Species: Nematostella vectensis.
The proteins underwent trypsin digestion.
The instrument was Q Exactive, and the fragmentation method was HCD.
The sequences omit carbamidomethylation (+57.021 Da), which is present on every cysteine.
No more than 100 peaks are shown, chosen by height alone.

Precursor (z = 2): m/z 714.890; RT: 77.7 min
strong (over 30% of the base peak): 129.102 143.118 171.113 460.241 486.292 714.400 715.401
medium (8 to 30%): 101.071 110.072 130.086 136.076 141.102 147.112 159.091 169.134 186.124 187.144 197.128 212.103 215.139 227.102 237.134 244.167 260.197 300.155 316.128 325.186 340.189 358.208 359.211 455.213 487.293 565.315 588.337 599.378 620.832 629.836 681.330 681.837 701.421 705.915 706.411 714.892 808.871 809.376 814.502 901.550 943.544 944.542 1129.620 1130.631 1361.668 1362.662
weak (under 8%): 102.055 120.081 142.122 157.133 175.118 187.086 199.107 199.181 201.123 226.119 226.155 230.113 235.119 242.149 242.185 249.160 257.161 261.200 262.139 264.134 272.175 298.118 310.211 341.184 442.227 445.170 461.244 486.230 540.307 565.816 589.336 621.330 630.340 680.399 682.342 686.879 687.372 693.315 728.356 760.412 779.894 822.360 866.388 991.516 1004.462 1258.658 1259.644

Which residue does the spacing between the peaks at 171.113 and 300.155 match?
A difference of 129.042 is observed; it matches glutamate (E), residue mass 129.043.

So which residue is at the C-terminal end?
Lysine (K)

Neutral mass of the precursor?
(m/z − 1.00728) × 2 = 1427.765 Da.

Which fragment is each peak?
147.112 [y1], 262.139 [y2], 460.241 [y4], 588.337 [y5], 701.421 [y6], 814.502 [y7], 943.544 [y8], 1129.620 [y9], 565.315 [y9++], 1258.658 [y10], 629.836 [y10++], 171.113 [b2], 300.155 [b3], 486.230 [b4], 728.356 [b6], 129.102 [y1-H2O], 130.086 [y1-NH3], 442.227 [y4-H2O], 620.832 [y10-H2O++], 143.118 [a2], 714.892 [precursor++], 445.170 [int(EWE)], 102.055 [immonium E], 159.091 [immonium W], 461.244 [y4 13C], 565.816 [y9++ 13C], 589.336 [y5 13C], 621.330 [y10-H2O++ 13C], 630.340 [y10++ 13C], 944.542 [y8 13C], 1130.631 [y9 13C]

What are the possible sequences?
AVEWELIKPTDK - very high

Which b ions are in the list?
b2, b3, b4 and b6.